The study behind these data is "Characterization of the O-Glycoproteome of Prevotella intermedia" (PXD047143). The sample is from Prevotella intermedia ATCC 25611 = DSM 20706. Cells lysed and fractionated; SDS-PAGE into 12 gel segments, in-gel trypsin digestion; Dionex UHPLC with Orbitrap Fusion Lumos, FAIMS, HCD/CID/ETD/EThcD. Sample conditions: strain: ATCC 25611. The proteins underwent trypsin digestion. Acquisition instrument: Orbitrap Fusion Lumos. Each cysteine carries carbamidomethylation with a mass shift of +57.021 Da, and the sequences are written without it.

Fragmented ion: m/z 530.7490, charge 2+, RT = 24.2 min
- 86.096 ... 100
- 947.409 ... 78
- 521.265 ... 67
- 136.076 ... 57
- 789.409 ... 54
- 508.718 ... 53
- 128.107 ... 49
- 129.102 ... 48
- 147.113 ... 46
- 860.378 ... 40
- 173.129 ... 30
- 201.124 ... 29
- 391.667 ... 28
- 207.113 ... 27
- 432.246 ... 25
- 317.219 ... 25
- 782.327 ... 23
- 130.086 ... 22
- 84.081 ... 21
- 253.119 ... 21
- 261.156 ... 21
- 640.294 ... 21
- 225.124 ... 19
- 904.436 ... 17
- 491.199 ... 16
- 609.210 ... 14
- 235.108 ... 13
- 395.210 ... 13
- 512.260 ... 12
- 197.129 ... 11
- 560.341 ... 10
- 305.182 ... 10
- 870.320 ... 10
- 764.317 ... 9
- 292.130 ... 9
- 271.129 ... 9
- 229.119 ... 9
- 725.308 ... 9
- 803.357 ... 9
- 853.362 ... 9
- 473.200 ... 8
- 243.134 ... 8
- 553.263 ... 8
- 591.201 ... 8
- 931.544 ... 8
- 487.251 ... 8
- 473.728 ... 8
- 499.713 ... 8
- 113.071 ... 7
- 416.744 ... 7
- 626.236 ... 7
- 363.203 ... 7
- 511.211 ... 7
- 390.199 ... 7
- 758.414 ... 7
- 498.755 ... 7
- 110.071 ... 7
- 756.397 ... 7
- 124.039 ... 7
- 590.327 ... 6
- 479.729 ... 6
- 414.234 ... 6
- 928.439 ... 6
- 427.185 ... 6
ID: ISGYSYENK
Confidence in the match: confident, 99%
Share of listed intensity explained: 42%
Cleavages seen: 8 of 8
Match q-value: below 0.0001
Source protein: ATP-dependent zinc metalloprotease FtsH (ftsH, A0A2G9IGA4)
Protein's organism: Prevotella intermedia
Measured neutral mass: 1059.483 Da
Residues whose order the peaks leave open: none
Fragment annotation: 147.113 is y1, 261.156 is y2, 390.199 is y3, 553.263 is y4, 640.294 is y5, 803.357 is y6, 860.378 is y7, 947.409 is y8, 201.124 is b2, 129.102 is y1-H2O, 130.086 is y1-NH3, 173.129 is a2, 84.081 is K-NH3 immonium, 86.096 is L/I immonium, 136.076 is Y immonium